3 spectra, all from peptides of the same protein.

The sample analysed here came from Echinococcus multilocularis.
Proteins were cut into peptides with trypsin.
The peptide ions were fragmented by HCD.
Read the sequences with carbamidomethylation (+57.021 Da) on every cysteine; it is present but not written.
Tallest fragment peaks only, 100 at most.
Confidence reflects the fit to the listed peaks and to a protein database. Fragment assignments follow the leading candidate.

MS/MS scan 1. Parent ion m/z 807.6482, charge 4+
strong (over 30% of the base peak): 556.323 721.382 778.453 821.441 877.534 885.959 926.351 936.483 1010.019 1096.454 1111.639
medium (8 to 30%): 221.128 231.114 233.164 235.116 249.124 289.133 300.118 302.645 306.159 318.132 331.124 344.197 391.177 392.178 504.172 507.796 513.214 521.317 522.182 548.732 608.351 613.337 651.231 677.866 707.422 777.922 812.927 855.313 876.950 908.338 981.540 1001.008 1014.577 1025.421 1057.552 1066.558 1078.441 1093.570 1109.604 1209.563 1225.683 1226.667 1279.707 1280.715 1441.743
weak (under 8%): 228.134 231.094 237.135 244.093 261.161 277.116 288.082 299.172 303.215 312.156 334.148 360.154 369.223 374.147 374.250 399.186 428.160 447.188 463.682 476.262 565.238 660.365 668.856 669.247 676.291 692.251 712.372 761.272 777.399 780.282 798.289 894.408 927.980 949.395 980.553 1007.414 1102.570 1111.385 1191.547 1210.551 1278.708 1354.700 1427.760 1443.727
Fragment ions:
int(FT-CO) 221.128
int(GAV) 228.134
int(FT-H2O) 231.114
int(PH) 235.116
int(HV) 237.135
int(EN) 244.093
int(FT) 249.124
y4^2+ 261.161
int(FE) 277.116
int(DGD) 288.082
int(GAVA) 299.172
int(TES-H2O) 300.118
y2 303.215
int(TES) 318.132
int(SEN) 331.124
y3 374.250
b5-H2O 504.172
y9^2+ 507.796
y4 521.317
b5 522.182
y10^2+ 556.323
y5 608.351
y11^2+ 613.337
b6-H2O 651.231
y12-H2O^2+ 668.856
b6 669.247
y12^2+ 677.866
y6 707.422
y13-H2O^2+ 712.372
y13^2+ 721.382
y14^2+ 777.922
y7 778.453
b7-H2O 780.282
b7 798.289
y15-NH3^2+ 812.927
y15^2+ 821.441
b8 855.313
y16-H2O^2+ 876.950
y8 877.534
y16^2+ 885.959
b9-H2O 908.338
b9 926.351
y17-NH3^2+ 927.980
y17^2+ 936.483
y18-H2O^2+ 1001.008
b10-H2O 1007.414
y18^2+ 1010.019
y9 1014.577
b10 1025.421
y19-H2O^2+ 1057.552
y19^2+ 1066.558
b11-H2O 1078.441
y20-NH3^2+ 1093.570
b11 1096.454
y10 1111.639
b12-H2O 1191.547
b12 1209.563
y11 1225.683
y12 1354.700
y13 1441.743
Rank 1: FSDGDFEGAVALFTESISENPHVAVSFAKR
How sure: very high, 99%

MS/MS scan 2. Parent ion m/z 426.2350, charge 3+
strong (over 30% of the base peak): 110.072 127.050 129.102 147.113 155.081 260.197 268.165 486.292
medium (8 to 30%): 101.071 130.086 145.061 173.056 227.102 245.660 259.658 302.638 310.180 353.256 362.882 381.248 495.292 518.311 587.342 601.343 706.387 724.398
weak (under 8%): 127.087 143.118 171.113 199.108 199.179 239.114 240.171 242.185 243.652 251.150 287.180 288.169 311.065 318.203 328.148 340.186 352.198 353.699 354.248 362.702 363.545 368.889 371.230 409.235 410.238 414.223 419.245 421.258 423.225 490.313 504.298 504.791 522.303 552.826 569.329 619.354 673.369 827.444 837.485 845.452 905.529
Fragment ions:
imm H 110.072
int(PG-CO) 127.087
y1-H2O 129.102
y1-NH3 130.086
int(GL-CO) 143.118
a2 145.061
y1 147.113
int(PG) 155.081
int(GL) 171.113
b2 173.056
int(TP) 199.108
int(PE) 227.102
int(HT) 239.114
y2-H2O 242.185
y4^2+ 243.652
int(LH) 251.150
y2 260.197
int(PGL) 268.165
int(TPE) 328.148
int(PEL) 340.186
int(LHT) 352.198
y6-H2O^2+ 353.699
y6^2+ 362.702
y10^3+ 368.889
y3-H2O 371.230
int(PGLL) 381.248
y7-H2O^2+ 410.238
y7^2+ 419.245
int(GLLH) 421.258
y4 486.292
y9-H2O^2+ 495.292
y9^2+ 504.298
int(PGLLH) 518.311
y10^2+ 552.826
y5-H2O 569.329
y5 587.342
int(PGLLHT) 619.354
y6-H2O 706.387
y6 724.398
y7 837.485
Rank 1: GDPGLLHTPELK
How sure: very high, 99%

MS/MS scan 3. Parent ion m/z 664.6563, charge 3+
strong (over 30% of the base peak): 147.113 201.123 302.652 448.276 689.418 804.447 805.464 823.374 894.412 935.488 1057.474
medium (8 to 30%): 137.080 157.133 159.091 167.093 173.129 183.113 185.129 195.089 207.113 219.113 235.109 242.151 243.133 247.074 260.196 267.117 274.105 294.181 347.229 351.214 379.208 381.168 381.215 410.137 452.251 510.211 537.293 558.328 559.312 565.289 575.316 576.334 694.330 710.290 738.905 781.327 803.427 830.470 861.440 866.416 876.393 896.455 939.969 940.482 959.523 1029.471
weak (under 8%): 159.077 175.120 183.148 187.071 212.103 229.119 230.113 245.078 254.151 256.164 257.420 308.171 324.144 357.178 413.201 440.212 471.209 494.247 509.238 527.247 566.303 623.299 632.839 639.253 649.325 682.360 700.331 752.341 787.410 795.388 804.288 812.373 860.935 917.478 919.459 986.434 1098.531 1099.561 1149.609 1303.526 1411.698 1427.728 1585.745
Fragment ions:
y1 147.113
a2 157.133
imm W 159.091
int(GH-CO) 167.093
int(SL-CO) 173.129
int(SL-H2O) 183.113
b2 185.129
int(GH) 195.089
int(SL) 201.123
int(AY-CO) 207.113
int(QT-H2O) 212.103
int(DL) 229.119
int(QT) 230.113
int(AY) 235.109
b3 242.151
int(MD) 247.074
y2 260.196
int(LGH) 308.171
int(HW) 324.144
y3 347.229
a4 351.214
int(DLQ) 357.178
b4 379.208
int(GHW) 381.168
int(YMD) 410.137
y4 448.276
int(GHWE) 510.211
a5 537.293
y5-H2O 558.328
y5-NH3 559.312
b5 565.289
y5 576.334
y6 689.418
b6 694.330
y7 804.447
b7 823.374
a8 866.416
b8-H2O 876.393
b8 894.412
y8-H2O 917.478
y8 935.488
b9 1057.474
Rank 1: ALGHWEEAYMDLQTSLK
How sure: very high, 99%

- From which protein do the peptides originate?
  Mitochondrial import receptor subunit tom34 (EmuJ_000887500, A0A068Y8X6).

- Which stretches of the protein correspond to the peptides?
  GDPGLLHTPELK (19-30), FSDGDFEGAVALFTESISENPHVAVSFAKR (121-150), ALGHWEEAYMDLQTSLK (190-206).

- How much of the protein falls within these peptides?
  Residue count: 59 covered of 398 total (15%).